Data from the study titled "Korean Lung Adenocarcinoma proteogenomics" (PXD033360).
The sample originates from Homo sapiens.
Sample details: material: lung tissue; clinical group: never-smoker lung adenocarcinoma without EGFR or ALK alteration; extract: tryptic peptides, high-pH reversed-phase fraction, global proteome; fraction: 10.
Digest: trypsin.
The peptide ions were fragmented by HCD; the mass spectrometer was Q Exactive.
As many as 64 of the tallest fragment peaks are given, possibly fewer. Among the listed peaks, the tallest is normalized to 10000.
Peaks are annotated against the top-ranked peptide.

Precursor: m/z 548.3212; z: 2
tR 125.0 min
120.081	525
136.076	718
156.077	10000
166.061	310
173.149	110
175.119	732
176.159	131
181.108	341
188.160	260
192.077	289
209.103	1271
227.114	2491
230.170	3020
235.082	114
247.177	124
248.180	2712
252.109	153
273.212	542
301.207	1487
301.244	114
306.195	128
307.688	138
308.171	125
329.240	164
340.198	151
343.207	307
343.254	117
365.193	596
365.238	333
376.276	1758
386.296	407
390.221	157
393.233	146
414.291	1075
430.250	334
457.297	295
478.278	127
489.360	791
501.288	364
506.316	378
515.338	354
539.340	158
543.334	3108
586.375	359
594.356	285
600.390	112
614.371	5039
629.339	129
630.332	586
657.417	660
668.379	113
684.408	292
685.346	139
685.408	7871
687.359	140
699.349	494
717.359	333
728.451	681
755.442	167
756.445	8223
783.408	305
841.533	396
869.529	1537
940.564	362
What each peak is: 156.077 is y1 +H; 227.114 is y2 +A; 340.198 is y3 +L; 301.207 is b1 +[+229.1629]-A; 414.291 is b2 +L; 543.334 is b3 +E; 614.371 is b4 +A; 685.408 is b5 +A; 756.445 is b6 +A; 869.529 is b7 +L; 940.564 is b8 +A; 209.103 is y2-H2O; 273.212 is a1; 386.296 is a2; 515.338 is a3; 586.375 is a4; 657.417 is a5; 728.451 is a6; 841.533 is a7; 230.170 is tag ion
First choice: [+229.1629]-ALEAAALAH
Assignment confidence: 0.99
Precursor mass error: -0.8 ppm | Matched intensity: 75% | Bond coverage: 8 of 8 | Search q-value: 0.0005 | Organism: Homo sapiens | Observed mass: 1094.628 Da | Order not shown by the fragments: none